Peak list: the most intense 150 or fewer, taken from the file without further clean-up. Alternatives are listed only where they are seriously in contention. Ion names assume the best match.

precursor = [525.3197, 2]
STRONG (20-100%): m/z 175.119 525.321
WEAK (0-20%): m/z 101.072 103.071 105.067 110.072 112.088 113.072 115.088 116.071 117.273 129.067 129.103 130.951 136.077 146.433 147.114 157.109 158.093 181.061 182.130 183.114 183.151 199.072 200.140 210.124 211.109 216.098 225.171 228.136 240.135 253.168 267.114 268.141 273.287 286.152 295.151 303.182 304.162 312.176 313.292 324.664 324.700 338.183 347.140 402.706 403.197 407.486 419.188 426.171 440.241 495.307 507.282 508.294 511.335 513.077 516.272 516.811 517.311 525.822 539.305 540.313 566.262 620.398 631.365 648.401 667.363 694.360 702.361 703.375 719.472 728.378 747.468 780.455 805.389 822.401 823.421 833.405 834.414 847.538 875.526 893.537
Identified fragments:
175.12 y1 +R
303.18 y2 +Q
539.31 y4 +HV
667.36 y5 +Q
780.46 y6 +L
893.54 y7 +I
511.34 b4
648.40 b5 +H
324.70 b5 2+
747.47 b6 +V
875.53 b7 +Q
157.11 y1-H2O
158.09 y1-NH3
286.15 y2-NH3
253.17 b2-NH3
631.37 b5-NH3
620.40 a5
719.47 a6
516.81 prec-NH3 2+
525.32 prec 2+
101.07 imm. Q
110.07 imm. H
112.09 imm. R-NH3
517.31 prec-NH3 2+ isotope
525.82 prec 2+ isotope
540.31 y4 isotope
First choice: RILQHVQR (confidence 0.99)
Calculated mass: 1048.6254 Da
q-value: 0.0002
Protein: N-acylglucosamine 2-epimerase (RENBP, P51606)
Location: 223-230
Organism: Homo sapiens
Measured neutral mass: 1048.625 Da
Stretches of unproven order: none

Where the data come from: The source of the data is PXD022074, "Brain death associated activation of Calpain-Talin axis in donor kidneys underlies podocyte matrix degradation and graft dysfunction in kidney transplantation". The origin of the sample is Homo sapiens. Conditions of this sample: run type: fraction series; material: kidney cortex biopsy, pooled; fraction: gel slice 14. Peptides were produced with trypsin as the protease. For these measurements the instrument was Q Exactive HF.